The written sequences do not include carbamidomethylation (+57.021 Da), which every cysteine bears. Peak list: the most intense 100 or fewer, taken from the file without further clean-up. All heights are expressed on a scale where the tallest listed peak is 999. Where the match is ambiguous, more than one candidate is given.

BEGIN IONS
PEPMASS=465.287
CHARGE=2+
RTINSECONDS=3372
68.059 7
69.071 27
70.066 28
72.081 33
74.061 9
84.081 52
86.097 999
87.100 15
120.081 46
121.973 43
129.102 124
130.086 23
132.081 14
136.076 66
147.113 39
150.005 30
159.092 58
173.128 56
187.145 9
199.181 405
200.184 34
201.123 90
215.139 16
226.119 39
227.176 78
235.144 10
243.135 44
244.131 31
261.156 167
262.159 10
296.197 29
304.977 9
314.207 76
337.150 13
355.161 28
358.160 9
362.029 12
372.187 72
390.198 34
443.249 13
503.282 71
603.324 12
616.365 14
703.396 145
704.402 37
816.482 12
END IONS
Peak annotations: 147.11 is y1 | 261.16 is y2 | 390.20 is y3 | 503.28 is y4 | 616.37 is y5 | 703.40 is y6 | 816.48 is y7 | 227.18 is b2 | 314.21 is b3 | 129.10 is y1-H2O | 130.09 is y1-NH3 | 244.13 is y2-NH3 | 372.19 is y3-H2O | 296.20 is b3-H2O | 199.18 is a2 | 173.13 is int IS-CO | 201.12 is int IS | 215.14 is int LE-CO | 243.14 is int LE | 443.25 is int SLLE | 84.08 is K-NH3 immonium | 86.10 is L/I immonium | 87.10 is L/I immonium 13C | 200.18 is a2 13C | 262.16 is y2 13C | 704.40 is y6 13C
Best candidate: IISLLENK (very high)
Intensity explained: 84% | Bonds covered: 7 of 7 | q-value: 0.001 | Measured neutral mass: 928.559 Da | Order not shown by the fragments: none

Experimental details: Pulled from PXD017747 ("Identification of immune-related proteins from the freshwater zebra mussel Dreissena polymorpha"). The sample is from Dreissena polymorpha. Protein digestion was performed with trypsin. Measurements were performed with Q Exactive HF as the instrument.